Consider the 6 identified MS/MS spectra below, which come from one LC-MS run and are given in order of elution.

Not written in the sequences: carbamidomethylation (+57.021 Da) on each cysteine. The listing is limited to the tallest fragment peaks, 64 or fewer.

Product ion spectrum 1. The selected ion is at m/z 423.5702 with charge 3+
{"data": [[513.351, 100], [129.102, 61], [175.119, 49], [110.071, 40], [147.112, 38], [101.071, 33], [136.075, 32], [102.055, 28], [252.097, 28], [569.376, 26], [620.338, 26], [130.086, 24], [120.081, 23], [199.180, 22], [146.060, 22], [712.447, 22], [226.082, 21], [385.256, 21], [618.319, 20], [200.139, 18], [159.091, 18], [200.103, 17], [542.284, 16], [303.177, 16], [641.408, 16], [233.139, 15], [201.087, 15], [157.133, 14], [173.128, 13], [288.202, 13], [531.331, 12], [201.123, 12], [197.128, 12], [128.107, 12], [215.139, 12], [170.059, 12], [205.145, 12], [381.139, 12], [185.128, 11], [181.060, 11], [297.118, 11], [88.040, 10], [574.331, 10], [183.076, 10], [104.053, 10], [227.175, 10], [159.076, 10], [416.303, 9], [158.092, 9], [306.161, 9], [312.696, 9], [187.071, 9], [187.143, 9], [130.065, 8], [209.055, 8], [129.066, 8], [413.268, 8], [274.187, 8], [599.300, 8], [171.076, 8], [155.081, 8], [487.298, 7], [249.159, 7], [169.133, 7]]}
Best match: ENAELAQPLRK
Match probability: 99%
Other contenders: none
Interpreted peaks: imm(Q) = 101.07 | a(1)+ = 102.06 | y(1)-H2O+ = 129.10 | y(1)-NH3+ = 130.09 | y(1)+ = 147.11 | y(3)-NH3++ = 200.14 | b(2)-H2O+ = 226.08 | b(3)-H2O+ = 297.12 | y(5)-NH3++ = 312.70 | y(7)++ = 413.27 | y(4)+ = 513.35 | y(5)+ = 641.41 | y(6)+ = 712.45

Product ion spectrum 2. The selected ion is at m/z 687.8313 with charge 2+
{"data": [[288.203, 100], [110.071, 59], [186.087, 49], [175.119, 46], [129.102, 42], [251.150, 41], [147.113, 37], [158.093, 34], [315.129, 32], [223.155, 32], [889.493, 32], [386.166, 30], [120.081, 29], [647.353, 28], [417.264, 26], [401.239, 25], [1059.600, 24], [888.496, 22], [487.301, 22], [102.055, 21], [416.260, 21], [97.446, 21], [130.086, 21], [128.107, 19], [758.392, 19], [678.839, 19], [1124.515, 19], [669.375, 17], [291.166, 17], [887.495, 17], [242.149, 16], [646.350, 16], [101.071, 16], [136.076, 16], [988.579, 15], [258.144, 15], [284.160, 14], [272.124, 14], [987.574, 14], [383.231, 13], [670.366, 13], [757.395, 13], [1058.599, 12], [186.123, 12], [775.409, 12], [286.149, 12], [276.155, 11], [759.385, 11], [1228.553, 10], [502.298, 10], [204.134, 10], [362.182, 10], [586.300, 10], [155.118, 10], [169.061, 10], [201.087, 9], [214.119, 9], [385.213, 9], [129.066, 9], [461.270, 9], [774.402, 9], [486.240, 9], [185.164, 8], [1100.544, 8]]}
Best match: HLEETIDNFEK
Match probability: 90%
Other contenders: none
Interpreted peaks: imm(E) = 102.06 | imm(H) = 110.07 | imm(F) = 120.08 | y(1)-H2O+ = 129.10 | y(1)-NH3+ = 130.09 | y(1)+ = 147.11 | a(2)+ = 223.16 | b(2)+ = 251.15 | y(2)-H2O+ = 258.14 | y(2)+ = 276.16 | b(6)++ = 362.18 | y(9)+ = 1124.52 | b(10)+ = 1228.55
Another precursor seems to contribute: NAEAVLQGQGLSGK [z=2] - b(2)+ = 186.09 | y(2)+ = 204.13 | y(3)+ = 291.17 | b(3)+ = 315.13 | b(4)+ = 386.17 | y(5)+ = 461.27 | y(7)+ = 646.35 | y(9)+ = 887.50

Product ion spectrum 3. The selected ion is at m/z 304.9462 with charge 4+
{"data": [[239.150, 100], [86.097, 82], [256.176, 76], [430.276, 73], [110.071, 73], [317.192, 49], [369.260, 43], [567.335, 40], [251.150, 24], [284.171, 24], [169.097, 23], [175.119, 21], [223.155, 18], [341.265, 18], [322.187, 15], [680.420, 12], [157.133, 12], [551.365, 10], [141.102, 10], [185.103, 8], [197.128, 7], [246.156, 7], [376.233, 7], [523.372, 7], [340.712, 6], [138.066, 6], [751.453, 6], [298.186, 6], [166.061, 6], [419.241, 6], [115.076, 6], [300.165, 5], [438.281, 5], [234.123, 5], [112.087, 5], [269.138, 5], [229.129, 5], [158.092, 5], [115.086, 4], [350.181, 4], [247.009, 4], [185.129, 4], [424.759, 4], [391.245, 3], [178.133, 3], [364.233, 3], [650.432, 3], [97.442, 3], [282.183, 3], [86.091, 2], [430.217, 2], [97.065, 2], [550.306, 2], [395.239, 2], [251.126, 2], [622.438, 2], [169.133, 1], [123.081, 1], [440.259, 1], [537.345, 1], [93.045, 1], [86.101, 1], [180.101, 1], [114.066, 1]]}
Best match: VRLPALHIAAR
Match probability: 99%
Other contenders: none
Interpreted peaks: imm(L/I) = 86.10 | imm(H) = 110.07 | imm(R-NH3) = 112.09 | internal PA-CO = 141.10 | internal AL-CO = 157.13 | y(1)-NH3+ = 158.09 | internal PA = 169.10 | y(1)+ = 175.12 | internal AL = 185.13 | internal LH-CO = 223.16 | y(2)-NH3+ = 229.13 | b(2)-NH3+ = 239.15 | y(2)+ = 246.16 | internal LH = 251.15 | b(2)+ = 256.18 | internal LPA = 282.18 | y(5)++ = 284.17 | y(3)-NH3+ = 300.17 | y(3)+ = 317.19 | internal ALH = 322.19 | y(6)++ = 340.71 | a(3)+ = 341.27 | internal LHI = 364.23 | b(3)+ = 369.26 | y(7)++ = 376.23 | internal PALH = 419.24 | y(8)++ = 424.76 | y(4)+ = 430.28 | internal RLPA = 438.28 | b(5)+ = 537.35 | y(5)-NH3+ = 550.31 | y(5)+ = 567.34 | a(6)+ = 622.44 | b(6)+ = 650.43 | y(6)+ = 680.42 | y(7)+ = 751.45

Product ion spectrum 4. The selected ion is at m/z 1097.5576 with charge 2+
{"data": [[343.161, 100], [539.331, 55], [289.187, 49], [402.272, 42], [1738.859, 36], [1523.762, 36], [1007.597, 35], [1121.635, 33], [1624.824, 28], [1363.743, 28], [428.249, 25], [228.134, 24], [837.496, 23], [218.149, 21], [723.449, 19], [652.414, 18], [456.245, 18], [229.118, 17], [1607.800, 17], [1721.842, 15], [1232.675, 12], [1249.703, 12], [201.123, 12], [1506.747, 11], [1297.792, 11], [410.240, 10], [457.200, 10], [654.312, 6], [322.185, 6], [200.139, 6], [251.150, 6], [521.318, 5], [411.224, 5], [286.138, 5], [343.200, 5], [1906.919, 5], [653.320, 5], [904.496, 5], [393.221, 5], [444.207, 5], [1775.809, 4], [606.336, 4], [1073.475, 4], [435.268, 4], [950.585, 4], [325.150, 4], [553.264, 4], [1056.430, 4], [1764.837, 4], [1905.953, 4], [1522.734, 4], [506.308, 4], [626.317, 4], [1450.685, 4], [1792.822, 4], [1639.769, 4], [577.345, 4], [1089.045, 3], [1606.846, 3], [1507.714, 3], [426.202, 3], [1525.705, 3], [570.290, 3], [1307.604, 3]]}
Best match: GGIDINTCNQNGLNALHLAAK
Match probability: 99%
Other contenders: none
Interpreted peaks: a(3)+ = 200.14 | y(2)-NH3+ = 201.12 | y(2)+ = 218.15 | b(3)+ = 228.13 | internal ID = 229.12 | internal LH = 251.15 | internal GID = 286.14 | y(3)+ = 289.19 | internal ALH = 322.19 | b(4)-H2O+ = 325.15 | b(4)+ = 343.16 | internal HLAA = 393.22 | y(4)+ = 402.27 | a(5)+ = 428.25 | internal ALHL = 435.27 | internal DINT = 444.21 | b(5)+ = 456.25 | y(5)+ = 539.33 | b(6)-NH3+ = 553.26 | b(6)+ = 570.29 | y(6)+ = 652.41 | b(7)-H2O+ = 653.32 | b(7)-NH3+ = 654.31 | y(7)+ = 723.45 | y(8)+ = 837.50 | y(9)+ = 950.59 | y(10)+ = 1007.60 | b(10)-NH3+ = 1056.43 | b(10)+ = 1073.48 | precursor-NH3++ = 1089.05 | y(11)+ = 1121.64 | y(12)-NH3+ = 1232.68 | y(12)+ = 1249.70 | y(13)+ = 1363.74 | y(14)-NH3+ = 1506.75 | y(14)+ = 1523.76 | y(15)-NH3+ = 1607.80 | y(15)+ = 1624.82 | y(16)-NH3+ = 1721.84 | y(16)+ = 1738.86 | a(17)+ = 1764.84 | b(17)-NH3+ = 1775.81 | b(17)+ = 1792.82

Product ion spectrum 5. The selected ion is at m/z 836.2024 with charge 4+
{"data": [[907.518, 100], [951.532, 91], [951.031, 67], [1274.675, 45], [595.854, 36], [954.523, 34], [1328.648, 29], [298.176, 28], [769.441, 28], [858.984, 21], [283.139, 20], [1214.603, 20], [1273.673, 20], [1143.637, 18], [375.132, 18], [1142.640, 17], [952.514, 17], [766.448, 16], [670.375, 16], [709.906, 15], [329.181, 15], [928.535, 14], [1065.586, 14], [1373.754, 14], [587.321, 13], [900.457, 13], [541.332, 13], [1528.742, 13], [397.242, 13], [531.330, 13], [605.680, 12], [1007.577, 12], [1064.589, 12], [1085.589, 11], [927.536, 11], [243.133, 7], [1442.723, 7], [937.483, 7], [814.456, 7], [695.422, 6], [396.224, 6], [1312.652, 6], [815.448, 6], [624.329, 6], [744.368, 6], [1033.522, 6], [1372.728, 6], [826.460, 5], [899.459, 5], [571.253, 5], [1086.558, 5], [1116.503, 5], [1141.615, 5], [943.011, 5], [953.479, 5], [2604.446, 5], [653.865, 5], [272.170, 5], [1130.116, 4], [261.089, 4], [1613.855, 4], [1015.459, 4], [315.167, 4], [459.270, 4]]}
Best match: KIGELEVGQMENISPGQIIDEPIRPVNIPR
Match probability: 99%
Other contenders: none
Interpreted peaks: internal EL = 243.13 | internal ME = 261.09 | y(2)+ = 272.17 | internal PGQ = 283.14 | internal ISP = 298.18 | internal NIS = 315.17 | internal MEN = 375.13 | internal PGQI = 396.22 | y(9)++ = 531.33 | b(5)+ = 541.33 | y(10)++ = 595.85 | internal PGQIID = 624.33 | b(6)+ = 670.38 | y(6)+ = 695.42 | y(12)++ = 709.91 | y(13)++ = 766.45 | b(7)+ = 769.44 | b(8)+ = 826.46 | y(15)++ = 858.98 | y(16)++ = 907.52 | b(9)-NH3+ = 937.48 | y(17)++ = 951.03 | y(17)++ M+1 = 951.53 | b(18)-H2O++ = 953.48 | b(9)+ = 954.52 | y(18)++ = 1007.58 | y(19)++ = 1064.59 | b(11)+ = 1214.60 | b(12)+ = 1328.65 | b(25)++ = 1372.73 | b(14)+ = 1528.74

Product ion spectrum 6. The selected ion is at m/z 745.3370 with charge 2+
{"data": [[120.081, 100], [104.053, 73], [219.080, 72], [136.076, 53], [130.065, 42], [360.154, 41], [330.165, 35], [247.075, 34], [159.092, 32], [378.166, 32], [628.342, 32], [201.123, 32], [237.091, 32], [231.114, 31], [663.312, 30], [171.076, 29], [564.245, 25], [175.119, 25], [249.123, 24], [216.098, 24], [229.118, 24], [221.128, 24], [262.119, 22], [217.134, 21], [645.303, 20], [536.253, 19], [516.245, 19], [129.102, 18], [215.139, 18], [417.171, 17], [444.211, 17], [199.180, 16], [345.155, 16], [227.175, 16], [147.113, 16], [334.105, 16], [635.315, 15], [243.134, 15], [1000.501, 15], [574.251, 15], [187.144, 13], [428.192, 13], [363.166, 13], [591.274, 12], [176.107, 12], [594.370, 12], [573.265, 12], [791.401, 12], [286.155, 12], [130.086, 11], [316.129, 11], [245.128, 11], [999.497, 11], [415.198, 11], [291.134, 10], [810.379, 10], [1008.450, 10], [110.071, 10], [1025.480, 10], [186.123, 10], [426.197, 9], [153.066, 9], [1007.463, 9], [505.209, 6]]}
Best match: FTEWVFNTIDMS
Match probability: 99%
Other contenders: none
Interpreted peaks: imm(M) = 104.05 | imm(F) = 120.08 | imm(W) = 159.09 | internal TI-CO = 187.14 | internal ID-CO = 201.12 | internal TI = 215.14 | internal NT = 216.10 | y(2)-H2O+ = 219.08 | a(2)+ = 221.13 | internal ID = 229.12 | b(2)-H2O+ = 231.11 | y(2)+ = 237.09 | internal DM = 247.08 | b(2)+ = 249.12 | internal FN = 262.12 | internal WV = 286.16 | internal EW = 316.13 | internal TID = 330.17 | y(3)-H2O+ = 334.11 | internal FNT-H2O = 345.16 | b(3)-H2O+ = 360.15 | internal FNT = 363.17 | b(3)+ = 378.17 | internal EWV = 415.20 | internal NTID = 444.21 | internal TEWV = 516.25 | a(4)+ = 536.25 | b(4)+ = 564.25 | a(5)+ = 635.32 | b(5)-H2O+ = 645.30 | b(5)+ = 663.31 | b(6)+ = 810.38 | b(8)-H2O+ = 1007.46 | b(8)-NH3+ = 1008.45 | b(8)+ = 1025.48

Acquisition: Material from Mus musculus was analysed. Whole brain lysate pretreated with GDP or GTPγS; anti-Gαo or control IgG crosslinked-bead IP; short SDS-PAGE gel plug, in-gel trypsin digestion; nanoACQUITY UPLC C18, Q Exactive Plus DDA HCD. Enzyme used for proteolysis: trypsin. Instrument: Q Exactive Plus; fragmentation: HCD.